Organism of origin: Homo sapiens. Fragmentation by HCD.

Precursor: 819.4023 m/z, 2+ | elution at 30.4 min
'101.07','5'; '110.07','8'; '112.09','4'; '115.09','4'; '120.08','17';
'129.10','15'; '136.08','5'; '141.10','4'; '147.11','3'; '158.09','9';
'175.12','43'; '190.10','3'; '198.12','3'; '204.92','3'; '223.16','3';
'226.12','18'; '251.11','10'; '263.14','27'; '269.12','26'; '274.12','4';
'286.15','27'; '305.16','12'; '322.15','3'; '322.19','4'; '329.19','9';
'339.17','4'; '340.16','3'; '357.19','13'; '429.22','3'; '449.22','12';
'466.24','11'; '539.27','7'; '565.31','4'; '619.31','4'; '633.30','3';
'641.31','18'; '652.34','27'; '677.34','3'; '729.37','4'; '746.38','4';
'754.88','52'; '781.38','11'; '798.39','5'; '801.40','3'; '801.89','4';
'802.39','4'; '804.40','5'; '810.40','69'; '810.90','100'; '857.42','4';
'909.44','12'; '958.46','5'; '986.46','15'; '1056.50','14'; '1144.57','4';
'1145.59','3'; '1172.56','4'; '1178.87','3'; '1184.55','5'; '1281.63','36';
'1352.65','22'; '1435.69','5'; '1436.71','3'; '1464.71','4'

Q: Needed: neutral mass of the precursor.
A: 1636.790 Da; that is (m/z − 1.00728) times 2.

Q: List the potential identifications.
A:
- ERAPQFQESVGSFR	confident

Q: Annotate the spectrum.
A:
ion	m/z
y1	175.12
y2	322.19
y4	466.24
y5	565.31
y6	652.34
y7	781.38
y8	909.44
y9	1056.50
y10	1184.55
y11	1281.63
y11++	641.31
y12	1352.65
y13++	754.88
b2	286.15
b3	357.19
b6	729.37
b7	857.42
b7++	429.22
b8	986.46
b10	1172.56
y1-NH3	158.09
y2-NH3	305.16
y4-NH3	449.22
y13-NH3++	746.38
b2-NH3	269.12
b3-NH3	340.16
a3	329.19
a10	1144.57
parent-H2O++	810.40
parent-NH3++	810.90
internal PQ-CO	198.12
internal PQ	226.12
immonium Q	101.07
immonium R-NH3	112.09
immonium F	120.08